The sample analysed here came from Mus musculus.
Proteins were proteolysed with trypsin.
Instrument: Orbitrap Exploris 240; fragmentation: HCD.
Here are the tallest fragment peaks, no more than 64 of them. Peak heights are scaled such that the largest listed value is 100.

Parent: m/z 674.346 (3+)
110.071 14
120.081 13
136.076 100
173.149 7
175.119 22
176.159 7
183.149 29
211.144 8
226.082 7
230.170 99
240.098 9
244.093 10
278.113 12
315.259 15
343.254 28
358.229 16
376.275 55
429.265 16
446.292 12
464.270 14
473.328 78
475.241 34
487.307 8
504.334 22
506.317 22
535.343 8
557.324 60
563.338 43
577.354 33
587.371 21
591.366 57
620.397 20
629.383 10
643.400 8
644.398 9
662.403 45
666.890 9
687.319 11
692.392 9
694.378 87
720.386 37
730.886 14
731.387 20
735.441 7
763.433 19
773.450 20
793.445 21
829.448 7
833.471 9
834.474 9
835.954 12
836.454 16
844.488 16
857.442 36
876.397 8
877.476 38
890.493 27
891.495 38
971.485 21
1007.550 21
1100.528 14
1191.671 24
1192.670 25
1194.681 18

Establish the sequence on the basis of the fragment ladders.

The precursor at m/z 674.346, charge 3+, has a neutral mass of 2020.016 Da.

y ions read from the C-terminal end; the starting point is water plus a proton (19.018):
y1 376.275: +357.257 = K(+229.16)
y2 504.334: +128.059 = Q
y3 591.366: +87.032 = S
y4 662.403: +71.037 = A
y5 793.445: +131.042 = M
Intact peptide (MH+) less the final y ion: 1227.58 = a gap, not read here

b series, read from the N-terminus, beginning at a proton (1.007):
b2 464.270: +463.263 = a mass that would fit A + Y, or F + S, or H + P, after taking off the terminal +229.16
b3 563.338: +99.068 = V
b4 694.378: +131.040 = M
b5 857.442: +163.064 = Y
b6 971.485: +114.043 = N
b7 1100.528: +129.043 = E

Across the two ladders, b 1100.528 to the complement of y 793.445: 128.06 = Q

Reading, N- to C-terminus: (463.263 Da)VMYNEQMASQK[TMT6plex] (unresolved stretches are given as masses).

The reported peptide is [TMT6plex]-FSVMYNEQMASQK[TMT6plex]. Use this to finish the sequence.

463.263 Da is [TMT6plex]-FS, whose residues add up to 463.263.
Peptide mass: 2020.016 Da (calculated).

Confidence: confident
Peak annotations: 120.081 [imm F], 136.076 [imm Y], 230.170 [whole tag], 376.275 [y1], 464.270 [b2], 487.307 [y2-NH3], 504.334 [y2], 535.343 [a3], 563.338 [b3], 591.366 [y3], 644.398 [y4-H2O], 662.403 [y4], 694.378 [b4], 793.445 [y5], 829.448 [a5], 857.442 [b5], 971.485 [b6], 1100.528 [b7]
Probable co-eluting peptide: [TMT6plex]-QAQYLGMPINGPFK[TMT6plex]PDHYR [z=4] - 175.119 [y1], 429.265 [b2], 475.241 [y3], 557.324 [b3], 687.319 [y5], 720.386 [b4], 833.471 [b5], 890.493 [b6]